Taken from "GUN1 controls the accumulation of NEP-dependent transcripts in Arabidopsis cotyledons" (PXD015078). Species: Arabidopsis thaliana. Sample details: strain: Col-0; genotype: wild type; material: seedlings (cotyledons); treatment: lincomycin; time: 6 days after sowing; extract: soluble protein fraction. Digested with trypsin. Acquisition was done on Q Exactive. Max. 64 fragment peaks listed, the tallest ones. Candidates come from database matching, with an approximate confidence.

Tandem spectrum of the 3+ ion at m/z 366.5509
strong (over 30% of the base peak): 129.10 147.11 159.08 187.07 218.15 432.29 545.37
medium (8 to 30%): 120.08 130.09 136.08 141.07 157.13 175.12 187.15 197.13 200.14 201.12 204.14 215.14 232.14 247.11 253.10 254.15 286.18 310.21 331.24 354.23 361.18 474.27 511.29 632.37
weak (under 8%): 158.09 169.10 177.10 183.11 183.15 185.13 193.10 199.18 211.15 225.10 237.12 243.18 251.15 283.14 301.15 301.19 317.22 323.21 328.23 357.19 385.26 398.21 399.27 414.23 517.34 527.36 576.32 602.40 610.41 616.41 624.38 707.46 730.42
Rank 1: DGKPIIIEGR, 0.90
Modifications: none
Chemical formula: C48H84N14O15
Calculated mass: 1096.6241 Da
Mass error: +6.2 ppm
Share of listed intensity explained: 13%
Bond coverage: 7 of 9
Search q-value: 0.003
Observed mass: 1096.631 Da
Assigned peaks: y1 +R 175.12, y2 +G 232.14, y3 +E 361.18, y4 +I 474.27, b3 +DGK 301.15, b4 +P 398.21, b5 +I 511.29, b6 +I 624.38, y1-NH3 158.09, b3-H2O 283.14